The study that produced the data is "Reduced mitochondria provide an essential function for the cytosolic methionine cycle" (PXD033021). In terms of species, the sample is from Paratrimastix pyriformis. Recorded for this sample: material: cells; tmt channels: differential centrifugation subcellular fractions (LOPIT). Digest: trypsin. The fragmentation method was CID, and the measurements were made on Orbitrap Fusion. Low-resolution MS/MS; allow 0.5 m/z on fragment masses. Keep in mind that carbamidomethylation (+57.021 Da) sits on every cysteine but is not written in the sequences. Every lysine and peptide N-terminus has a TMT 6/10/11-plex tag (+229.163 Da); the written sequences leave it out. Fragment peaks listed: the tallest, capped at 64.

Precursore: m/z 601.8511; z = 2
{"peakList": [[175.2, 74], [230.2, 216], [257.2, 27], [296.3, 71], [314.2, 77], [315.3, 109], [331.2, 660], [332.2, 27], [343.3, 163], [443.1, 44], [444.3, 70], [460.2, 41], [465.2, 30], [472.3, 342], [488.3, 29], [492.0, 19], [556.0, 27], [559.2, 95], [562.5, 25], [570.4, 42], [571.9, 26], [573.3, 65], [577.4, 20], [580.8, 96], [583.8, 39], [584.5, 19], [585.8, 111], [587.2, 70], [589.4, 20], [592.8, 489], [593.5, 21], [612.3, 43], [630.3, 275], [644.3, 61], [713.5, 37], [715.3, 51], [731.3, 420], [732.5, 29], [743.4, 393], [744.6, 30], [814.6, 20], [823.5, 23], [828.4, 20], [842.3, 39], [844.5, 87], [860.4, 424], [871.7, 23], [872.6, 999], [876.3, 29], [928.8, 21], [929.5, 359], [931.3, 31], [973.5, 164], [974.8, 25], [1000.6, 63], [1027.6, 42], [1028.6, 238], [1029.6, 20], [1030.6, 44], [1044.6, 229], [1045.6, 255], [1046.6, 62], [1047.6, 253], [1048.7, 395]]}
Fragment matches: 175.2: y_1, 331.2: y_3, 460.2: y_4, 573.3: y_5, 731.3: y_7, 860.4: y_8, 343.3: b_1, 472.3: b_2, 559.2: b_3, 630.3: b_4, 743.4: b_5, 872.6: b_6, 929.5: b_7, 1028.6: b_8, 257.2: y_2-NH3, 713.5: y_7-H2O, 842.3: y_8-H2O, 612.3: b_4-H2O, 315.3: a_1, 444.3: a_2, 844.5: a_6, 1000.6: a_8, 592.8: precursor-H2O++, 732.5: y_7 M+1, 1029.6: b_8 M+1
ID: LESALEGVR - confident, 99%
Formula: C49[13C]4H92N13[15N]O17
Organism: Paratrimastix pyriformis
Measured neutral mass: 1201.688 Da
Stretches of unproven order: none